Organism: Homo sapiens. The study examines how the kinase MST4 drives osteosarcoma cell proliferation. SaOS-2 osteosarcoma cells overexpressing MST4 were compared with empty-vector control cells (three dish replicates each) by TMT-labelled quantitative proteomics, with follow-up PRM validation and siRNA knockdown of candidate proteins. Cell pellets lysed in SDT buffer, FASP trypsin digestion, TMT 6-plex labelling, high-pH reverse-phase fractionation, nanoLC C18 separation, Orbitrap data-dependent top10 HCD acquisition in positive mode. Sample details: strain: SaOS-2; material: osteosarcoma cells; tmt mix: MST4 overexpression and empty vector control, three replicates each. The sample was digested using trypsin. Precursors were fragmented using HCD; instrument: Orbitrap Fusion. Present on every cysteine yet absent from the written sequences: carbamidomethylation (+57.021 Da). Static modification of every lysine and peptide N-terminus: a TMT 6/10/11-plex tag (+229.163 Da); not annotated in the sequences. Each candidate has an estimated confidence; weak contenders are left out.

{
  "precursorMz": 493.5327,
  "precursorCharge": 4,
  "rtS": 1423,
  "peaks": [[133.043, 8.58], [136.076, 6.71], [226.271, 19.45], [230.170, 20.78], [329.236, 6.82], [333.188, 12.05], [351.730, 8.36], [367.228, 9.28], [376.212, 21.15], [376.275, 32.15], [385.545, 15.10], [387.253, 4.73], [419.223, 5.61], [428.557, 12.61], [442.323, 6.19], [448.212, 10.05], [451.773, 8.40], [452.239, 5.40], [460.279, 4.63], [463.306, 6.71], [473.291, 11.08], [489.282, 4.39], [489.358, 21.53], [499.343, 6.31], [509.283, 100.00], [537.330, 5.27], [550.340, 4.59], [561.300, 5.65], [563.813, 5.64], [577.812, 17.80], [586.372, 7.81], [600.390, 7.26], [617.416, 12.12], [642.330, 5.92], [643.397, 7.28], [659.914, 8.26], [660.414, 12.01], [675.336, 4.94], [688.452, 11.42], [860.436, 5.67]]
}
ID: KDAEN[+0.9840]HEAQLK
Confidence: 0.98
Modified residues: deamidation on N5; Formula: C77[13C]12H146N19[15N]3O27; Mass error: -1.2 ppm; Explained intensity: 58%; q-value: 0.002; Species: Homo sapiens
Marked peaks:
376.28 → y1 +K
489.36 → y2 +L
617.42 → y3 +Q
688.45 → y4 +A
351.73 → b2 2+ +KD
387.25 → b3 2+ +A
451.77 → b4 2+ +E
509.28 → b5 2+ +N[+0.9840]
577.81 → b6 2+ +H
385.55 → b6 3+
642.33 → b7 2+ +E
428.56 → b7 3+
452.24 → b8 3+ +A
600.39 → y3-NH3
230.17 → intact tag